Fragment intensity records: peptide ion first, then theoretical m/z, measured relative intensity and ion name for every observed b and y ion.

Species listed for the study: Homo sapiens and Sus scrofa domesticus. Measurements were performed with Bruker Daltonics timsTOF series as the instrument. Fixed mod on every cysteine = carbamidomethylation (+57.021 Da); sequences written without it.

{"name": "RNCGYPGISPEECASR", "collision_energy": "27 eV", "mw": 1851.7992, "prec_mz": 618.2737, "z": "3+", "mz_values": [262.151,403.174,424.682,459.716,468.198,488.203,493.219,503.232,601.777,622.261,651.267,751.304,805.341,848.357,918.425,935.389,1005.457,1048.473,1105.494,1202.547], "intensity_values": [458,733,833,941,724,383,416,699,682,375,999,250,516,966,458,549,524,458,291,208], "ann": ["y(2)","b(7)++","y(7)++","b(8)++","y(8)++","b(4)","y(4)","b(9)++","y(11)++","y(5)","b(5)","y(6)","b(7)","y(7)","b(8)","y(8)","b(9)","y(9)","y(10)","y(11)"]}

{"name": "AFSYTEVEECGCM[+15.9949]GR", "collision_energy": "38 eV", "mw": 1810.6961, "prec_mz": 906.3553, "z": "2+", "mz_values": [219.113,306.145,539.206,570.256,596.228,699.298,756.259,798.367,885.301,927.409,1014.344,1056.452,1113.412,1216.483,1242.455], "intensity_values": [655,586,574,999,609,586,562,448,712,379,792,666,436,551,482], "ann": ["b(2)","b(3)","y(4)","b(5)","y(5)","b(6)","y(6)","b(7)","y(7)","b(8)","y(8)","b(9)","y(9)","b(10)","y(10)"]}

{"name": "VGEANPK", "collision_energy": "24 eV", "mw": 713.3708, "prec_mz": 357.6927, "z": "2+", "mz_values": [244.166,357.177,358.208,429.246,558.288,615.310], "intensity_values": [585,200,792,856,342,999], "ann": ["y(2)","b(4)","y(3)","y(4)","y(5)","y(6)"]}

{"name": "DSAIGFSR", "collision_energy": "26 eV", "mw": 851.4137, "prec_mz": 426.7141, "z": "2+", "mz_values": [262.151,274.103,409.219,466.241,579.325,650.362,737.394], "intensity_values": [358,325,335,999,316,311,113], "ann": ["y(2)","b(3)","y(3)","y(4)","y(5)","y(6)","y(7)"]}

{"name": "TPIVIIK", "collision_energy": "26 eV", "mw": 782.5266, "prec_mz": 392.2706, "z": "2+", "mz_values": [312.192,373.281,411.260,472.349,585.433,682.486], "intensity_values": [720,964,999,314,941,476], "ann": ["b(3)","y(3)","b(4)","y(4)","y(5)","y(6)"]}

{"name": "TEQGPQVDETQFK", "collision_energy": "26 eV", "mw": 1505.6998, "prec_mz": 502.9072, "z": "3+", "mz_values": [294.181,359.156,416.178,422.240,513.230,523.287,546.272,641.289,652.330,740.357,767.357,855.384,866.425,1091.537], "intensity_values": [685,999,561,355,413,330,743,644,652,363,850,388,272,256], "ann": ["y(2)","b(3)","b(4)","y(3)","b(5)","y(4)","y(9)++","b(6)","y(5)","b(7)","y(6)","b(8)","y(7)","y(9)"]}

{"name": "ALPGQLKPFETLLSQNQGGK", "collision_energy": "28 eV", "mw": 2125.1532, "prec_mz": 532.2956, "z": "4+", "mz_values": [503.257,580.345,631.316,718.348,831.432,944.516,952.561], "intensity_values": [714,999,670,516,472,472,351], "ann": ["y(5)","b(6)","y(6)","y(7)","y(8)","y(9)","b(9)"]}

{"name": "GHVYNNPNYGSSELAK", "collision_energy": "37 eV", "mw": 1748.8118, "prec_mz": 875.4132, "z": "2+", "mz_values": [457.219,571.262,634.341,685.305,691.362,854.425,1065.521], "intensity_values": [986,999,112,475,549,524,861], "ann": ["b(4)","b(5)","y(6)","b(6)","y(7)","y(8)","y(10)"]}

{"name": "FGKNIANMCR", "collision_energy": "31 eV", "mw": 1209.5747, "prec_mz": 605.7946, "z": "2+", "mz_values": [447.235,466.190,560.319,580.233,631.356,651.270,764.354,878.397], "intensity_values": [333,343,558,696,284,999,431,685], "ann": ["b(4)","y(3)","b(5)","y(4)","b(6)","y(5)","y(6)","y(7)"]}

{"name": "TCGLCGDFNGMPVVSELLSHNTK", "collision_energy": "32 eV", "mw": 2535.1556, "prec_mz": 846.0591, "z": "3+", "mz_values": [262.086,319.107,432.191,499.262,514.772,586.294,592.222,662.367,699.378,756.398,764.270,886.954,972.978,1028.537,1052.993,1138.046,1213.443,1323.727], "intensity_values": [321,63,818,615,552,440,321,999,335,810,245,468,419,398,503,454,307,77], "ann": ["b(2)","b(3)","b(4)","y(4)","y(9)++","y(5)","b(5)","y(12)++","y(6)","y(14)++","b(7)","y(16)++","y(18)++","y(9)","y(19)++","y(21)++","b(11)","y(12)"]}

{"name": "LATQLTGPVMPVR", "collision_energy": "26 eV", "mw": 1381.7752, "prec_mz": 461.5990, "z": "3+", "mz_values": [274.187,349.705,371.240,414.235,485.281,502.281,527.319,599.834,601.349,685.388,698.402,755.423,856.471], "intensity_values": [656,979,838,353,999,676,757,101,626,414,525,838,212], "ann": ["y(2)","y(6)++","y(3)","b(4)","y(9)++","y(4)","b(5)","y(11)++","y(5)","b(7)","y(6)","y(7)","y(8)"]}

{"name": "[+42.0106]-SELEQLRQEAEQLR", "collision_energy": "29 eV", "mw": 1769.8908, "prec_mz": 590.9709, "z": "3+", "mz_values": [259.092,372.177,416.262,515.275,545.304,571.817,616.341,635.847,700.368,745.384,756.910,821.431,873.442], "intensity_values": [193,253,46,230,276,442,470,543,999,101,506,97,87], "ann": ["b(2)","b(3)","y(3)","y(8)++","y(4)","y(9)++","y(5)","y(10)++","y(11)++","y(6)","y(12)++","y(13)++","y(7)"]}